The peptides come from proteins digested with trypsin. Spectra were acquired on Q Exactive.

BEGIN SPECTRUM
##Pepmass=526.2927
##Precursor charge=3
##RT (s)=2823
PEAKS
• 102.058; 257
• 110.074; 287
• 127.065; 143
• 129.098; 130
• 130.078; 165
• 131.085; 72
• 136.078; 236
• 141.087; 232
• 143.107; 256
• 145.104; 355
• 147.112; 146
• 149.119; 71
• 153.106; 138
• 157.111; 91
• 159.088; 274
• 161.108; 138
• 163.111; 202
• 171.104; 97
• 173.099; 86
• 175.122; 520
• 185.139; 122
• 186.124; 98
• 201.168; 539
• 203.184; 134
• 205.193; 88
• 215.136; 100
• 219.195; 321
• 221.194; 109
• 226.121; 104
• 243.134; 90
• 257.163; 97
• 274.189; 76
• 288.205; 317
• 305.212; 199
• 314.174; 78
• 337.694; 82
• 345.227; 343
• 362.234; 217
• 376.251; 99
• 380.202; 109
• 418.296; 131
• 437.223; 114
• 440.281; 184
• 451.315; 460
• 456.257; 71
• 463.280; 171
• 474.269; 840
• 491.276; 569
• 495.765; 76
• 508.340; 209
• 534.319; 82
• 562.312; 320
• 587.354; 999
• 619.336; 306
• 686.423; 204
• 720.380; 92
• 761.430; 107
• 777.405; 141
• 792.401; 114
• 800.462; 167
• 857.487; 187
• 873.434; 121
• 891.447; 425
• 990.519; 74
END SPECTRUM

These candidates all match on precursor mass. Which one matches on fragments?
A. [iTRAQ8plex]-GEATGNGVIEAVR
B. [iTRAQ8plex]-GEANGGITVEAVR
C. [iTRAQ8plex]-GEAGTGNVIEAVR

The peptide is [iTRAQ8plex]-GEAGTGNVIEAVR (C).

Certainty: 99%
Peak assignments:
mz,ion
587.354,y5
474.269,y4
491.276,b2
175.122,y1
891.447,b7
345.227,y3
562.312,b3
619.336,b4
362.234,b1
686.423,y6
305.212,intact tag
857.487,y8
463.280,a2
800.462,y7
777.405,b6
873.434,b7-H2O
257.163,y2-NH3
720.380,b5
243.134,internal IE
534.319,a3
314.174,internal IEA
274.189,y2
990.519,b8
456.257,y4-H2O